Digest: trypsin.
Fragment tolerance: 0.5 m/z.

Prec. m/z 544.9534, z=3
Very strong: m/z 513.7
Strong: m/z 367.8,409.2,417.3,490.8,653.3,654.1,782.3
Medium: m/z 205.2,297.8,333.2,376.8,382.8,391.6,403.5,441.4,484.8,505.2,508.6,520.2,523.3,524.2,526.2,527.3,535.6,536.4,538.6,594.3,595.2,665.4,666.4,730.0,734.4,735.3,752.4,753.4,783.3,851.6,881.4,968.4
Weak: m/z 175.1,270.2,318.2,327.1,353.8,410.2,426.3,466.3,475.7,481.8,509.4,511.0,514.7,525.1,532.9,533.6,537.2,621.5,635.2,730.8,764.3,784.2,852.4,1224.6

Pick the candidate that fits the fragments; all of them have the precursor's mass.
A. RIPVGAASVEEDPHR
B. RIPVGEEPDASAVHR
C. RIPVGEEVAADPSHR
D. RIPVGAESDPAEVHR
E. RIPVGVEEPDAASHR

The answer is A.

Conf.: 0.99
Fragment annotation:
| m/z | ion |
|---|---|
| 175.1 | y1 |
| 409.2 | y3 |
| 205.2 | y3^2 |
| 524.2 | y4 |
| 653.3 | y5 |
| 327.1 | y5^2 |
| 782.3 | y6 |
| 391.6 | y6^2 |
| 881.4 | y7 |
| 441.4 | y7^2 |
| 968.4 | y8 |
| 484.8 | y8^2 |
| 520.2 | y9^2 |
| 270.2 | b2 |
| 466.3 | b4 |
| 523.3 | b5 |
| 594.3 | b6 |
| 297.8 | b6^2 |
| 665.4 | b7 |
| 333.2 | b7^2 |
| 752.4 | b8 |
| 376.8 | b8^2 |
| 851.6 | b9 |
| 426.3 | b9^2 |
| 490.8 | b10^2 |
| 1224.6 | b12 |
| 635.2 | y5-H2O |
| 764.3 | y6-H2O |
| 475.7 | y8-H2O^2 |
| 734.4 | b8-H2O |
| 367.8 | b8-H2O^2 |
| 730.0 | b14^2 or y14-H2O^2 |
| 410.2 | y3 iso1 |
| 525.1 | y4 iso1 |
| 595.2 | b6 iso1 |
| 666.4 | b7 iso1 |
| 735.3 | b8-H2O iso1 |
| 753.4 | b8 iso1 |
| 783.3 | y6 iso1 |
| 852.4 | b9 iso1 |